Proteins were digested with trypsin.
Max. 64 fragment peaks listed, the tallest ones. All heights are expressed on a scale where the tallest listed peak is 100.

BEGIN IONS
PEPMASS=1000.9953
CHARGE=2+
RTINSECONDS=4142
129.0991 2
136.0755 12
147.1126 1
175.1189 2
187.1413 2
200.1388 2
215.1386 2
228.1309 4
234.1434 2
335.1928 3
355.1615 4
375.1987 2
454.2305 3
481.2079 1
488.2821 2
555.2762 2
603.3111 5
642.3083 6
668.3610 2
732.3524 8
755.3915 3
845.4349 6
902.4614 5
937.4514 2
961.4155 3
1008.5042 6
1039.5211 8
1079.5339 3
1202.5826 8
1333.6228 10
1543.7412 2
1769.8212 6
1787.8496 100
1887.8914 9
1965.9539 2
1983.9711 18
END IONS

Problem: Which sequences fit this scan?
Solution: LTPEQVMYHFISGYTSK, probability 99%

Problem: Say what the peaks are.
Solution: 136.0755 [Y immonium], 147.1126 [y1], 187.1413 [a2], 215.1386 [b2], 234.1434 [y2], 335.1928 [y3], 355.1615 [int PEQ], 454.2305 [int PEQV], 555.2762 [y5], 642.3083 [y6], 668.3610 [b6], 755.3915 [y7], 902.4614 [y8], 1039.5211 [y9], 1202.5826 [y10], 1333.6228 [y11], 1769.8212 [y15-NH3], 1887.8914 [y16]

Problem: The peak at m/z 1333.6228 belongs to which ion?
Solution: The peak at m/z 1333.6228 is y11: the last 11 residues (MYHFISGYTSK), charge 1+.

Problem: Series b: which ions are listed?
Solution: b2 and b6.

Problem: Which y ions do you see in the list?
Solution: y1, y2, y3, y5, y6, y7, y8, y9, y10, y11 and y16.

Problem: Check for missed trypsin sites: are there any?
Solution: No, none.